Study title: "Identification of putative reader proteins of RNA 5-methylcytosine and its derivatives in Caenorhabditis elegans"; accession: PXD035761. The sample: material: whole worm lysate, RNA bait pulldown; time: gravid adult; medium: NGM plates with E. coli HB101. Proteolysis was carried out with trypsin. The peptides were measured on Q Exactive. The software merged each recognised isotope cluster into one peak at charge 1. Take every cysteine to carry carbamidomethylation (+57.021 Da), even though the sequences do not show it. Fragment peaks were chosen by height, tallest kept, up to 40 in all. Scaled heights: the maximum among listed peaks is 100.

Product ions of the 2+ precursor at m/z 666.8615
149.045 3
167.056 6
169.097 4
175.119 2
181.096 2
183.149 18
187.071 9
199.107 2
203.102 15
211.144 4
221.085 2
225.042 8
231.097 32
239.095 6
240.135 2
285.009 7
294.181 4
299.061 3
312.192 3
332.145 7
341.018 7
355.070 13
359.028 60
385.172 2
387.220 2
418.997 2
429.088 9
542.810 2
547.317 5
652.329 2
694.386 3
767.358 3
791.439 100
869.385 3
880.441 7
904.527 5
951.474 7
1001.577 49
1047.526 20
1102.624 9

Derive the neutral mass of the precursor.
1331.708 Da, found by subtracting 1.00728 from the m/z and multiplying the difference by 2.

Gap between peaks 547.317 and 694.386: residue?
That is a gap of 147.069, so it matches phenylalanine (F) (residue mass 147.068).

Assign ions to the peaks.
  175.119 y1
  547.317 y5
  694.386 y6
  791.439 y7
  904.527 y8
  1001.577 y9
  1102.624 y10
  231.097 b2
  332.145 b3
  387.220 y7-H2O^2+
  542.810 y10-H2O^2+
  203.102 a2
  181.096 TP-H2O internal
  183.149 PI-CO internal
  199.107 TP internal
  211.144 PI internal
  294.181 TPI-H2O internal
  312.192 TPI internal

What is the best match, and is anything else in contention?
{"TETPIPFTSIAR": "high"}

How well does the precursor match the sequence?
The computed m/z is 666.8615; the error is therefore -0.1 ppm.

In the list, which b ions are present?
b2 and b3.